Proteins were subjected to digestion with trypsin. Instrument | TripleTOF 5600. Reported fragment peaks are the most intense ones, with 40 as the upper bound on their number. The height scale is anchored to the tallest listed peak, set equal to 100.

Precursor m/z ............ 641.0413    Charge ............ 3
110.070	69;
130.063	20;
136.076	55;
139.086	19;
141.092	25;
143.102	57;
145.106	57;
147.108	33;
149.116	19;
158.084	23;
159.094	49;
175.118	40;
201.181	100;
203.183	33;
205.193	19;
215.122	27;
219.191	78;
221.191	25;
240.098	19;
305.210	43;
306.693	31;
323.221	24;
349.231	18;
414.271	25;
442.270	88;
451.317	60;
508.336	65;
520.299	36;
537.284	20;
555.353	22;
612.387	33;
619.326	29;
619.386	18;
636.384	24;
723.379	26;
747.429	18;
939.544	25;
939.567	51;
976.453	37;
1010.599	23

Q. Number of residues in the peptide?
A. It has 12 residues.

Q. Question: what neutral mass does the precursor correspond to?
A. Neutral mass: 1920.102 Da; formula: (m/z − 1.00728) × 3.

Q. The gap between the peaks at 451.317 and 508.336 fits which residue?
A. It works out to 57.019, which fits glycine (G) (residue mass 57.021).

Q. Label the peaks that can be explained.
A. y1 +K(itraq8) = 451.317; y2 +G = 508.336; b1 +(itraq8)-H = 442.270; b2 +L = 555.353; b3 +G = 612.387; b3²⁺ = 306.693; b6 +IVD = 939.567; b7 +A = 1010.599; y4-NH3 = 747.429; a1 = 414.271; imm H = 110.070; intact tag = 305.210

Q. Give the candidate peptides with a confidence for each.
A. (itraq8)-HLGIVDAFQQGK(itraq8) - very high

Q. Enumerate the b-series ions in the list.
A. b1, b2, b3, b6 and b7.

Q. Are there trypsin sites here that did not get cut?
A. Count: 0.

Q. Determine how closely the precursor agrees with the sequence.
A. Theory gives m/z 641.0420; the error is then -1.1 ppm.